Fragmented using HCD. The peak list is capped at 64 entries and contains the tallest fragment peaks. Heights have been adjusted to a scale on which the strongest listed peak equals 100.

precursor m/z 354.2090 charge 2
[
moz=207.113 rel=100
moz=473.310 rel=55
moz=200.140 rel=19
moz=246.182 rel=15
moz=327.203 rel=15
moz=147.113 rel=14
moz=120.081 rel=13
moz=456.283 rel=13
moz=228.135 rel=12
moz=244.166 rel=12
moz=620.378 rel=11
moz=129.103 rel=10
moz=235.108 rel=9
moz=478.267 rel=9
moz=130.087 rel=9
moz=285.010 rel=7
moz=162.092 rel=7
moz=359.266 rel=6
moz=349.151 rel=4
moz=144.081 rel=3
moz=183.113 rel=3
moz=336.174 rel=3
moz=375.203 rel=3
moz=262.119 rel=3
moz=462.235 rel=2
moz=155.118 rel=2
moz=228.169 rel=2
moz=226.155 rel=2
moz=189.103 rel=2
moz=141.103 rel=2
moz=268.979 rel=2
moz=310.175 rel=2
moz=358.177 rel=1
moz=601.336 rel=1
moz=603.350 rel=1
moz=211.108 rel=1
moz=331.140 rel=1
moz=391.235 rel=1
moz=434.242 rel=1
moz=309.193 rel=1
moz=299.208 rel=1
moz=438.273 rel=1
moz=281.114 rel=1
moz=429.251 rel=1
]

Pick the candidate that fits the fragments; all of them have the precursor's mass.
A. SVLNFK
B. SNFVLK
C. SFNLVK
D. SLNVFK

C, sequence SFNLVK. Matched b and y ions per candidate: 2 for A, 4 for B, 8 for C and 2 for D.

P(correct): 0.99
Ion assignments:
- y1, 147.113
- y2, 246.182
- y3, 359.266
- y4, 473.310
- y5, 620.378
- b2, 235.108
- b3, 349.151
- b4, 462.235
- y1-H2O, 129.103
- y1-NH3, 130.087
- y2-H2O, 228.169
- y4-NH3, 456.283
- y5-NH3, 603.350
- b3-H2O, 331.140
- a2, 207.113
- a4, 434.242
- int NL-CO, 200.140
- int NL, 228.135
- int FN, 262.119
- int NLV, 327.203
- int FNL, 375.203
- imm F, 120.081